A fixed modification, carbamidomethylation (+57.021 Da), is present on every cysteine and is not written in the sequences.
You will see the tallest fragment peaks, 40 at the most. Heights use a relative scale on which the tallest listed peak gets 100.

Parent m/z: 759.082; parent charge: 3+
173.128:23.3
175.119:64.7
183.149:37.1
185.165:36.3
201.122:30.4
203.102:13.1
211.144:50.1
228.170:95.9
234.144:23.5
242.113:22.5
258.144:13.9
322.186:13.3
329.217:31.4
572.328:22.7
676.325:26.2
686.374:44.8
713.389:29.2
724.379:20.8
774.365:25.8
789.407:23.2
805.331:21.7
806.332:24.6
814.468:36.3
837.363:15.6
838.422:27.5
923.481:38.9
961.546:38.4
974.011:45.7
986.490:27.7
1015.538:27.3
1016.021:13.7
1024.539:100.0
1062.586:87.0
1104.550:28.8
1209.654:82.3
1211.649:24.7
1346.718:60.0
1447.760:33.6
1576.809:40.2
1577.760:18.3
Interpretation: VKTTGIVETHFTFKNLHFR
Assignment confidence: 99%
Alternative assignments: none close
Modifications: none
Monoisotopic mass: 2274.2273 Da
Matched intensity: 67%
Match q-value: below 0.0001
From protein: Guanine nucleotide-binding protein G(o) subunit alpha (Gnao1, P18872)
Position in protein: 180-198
Species: Mus musculus
Observed mass: 2274.224 Da
Fragment ions:
* 1024.54 = y17++
* 228.17 = b2+
* 1062.59 = y8+
* 1209.65 = y9+
* 175.12 = y1+
* 1346.72 = y10+
* 211.14 = b2-NH3+
* 974.01 = y16++
* 686.37 = y5+
* 1576.81 = y12+
* 923.48 = y15++
* 961.55 = y7+
* 814.47 = y6+
* 1447.76 = y11+
* 329.22 = b3+
* 1015.54 = y17-H2O++
* 572.33 = y4+
* 724.38 = y11++
* 1016.02 = y17-NH3++
* 322.19 = y2+
* 203.10 = internal TT

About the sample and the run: The sample originates from Mus musculus. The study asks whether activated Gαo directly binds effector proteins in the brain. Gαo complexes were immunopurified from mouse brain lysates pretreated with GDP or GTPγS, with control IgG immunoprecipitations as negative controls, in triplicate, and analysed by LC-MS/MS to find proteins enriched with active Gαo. Conditions of this sample: material: whole brain lysate immunoprecipitate; treatment: anti-Gαo IP, GTPγS; dose: 100 µM nucleotide; extract: gel plug in-gel tryptic digest. Protease used: trypsin. Instrument of acquisition: Q Exactive Plus.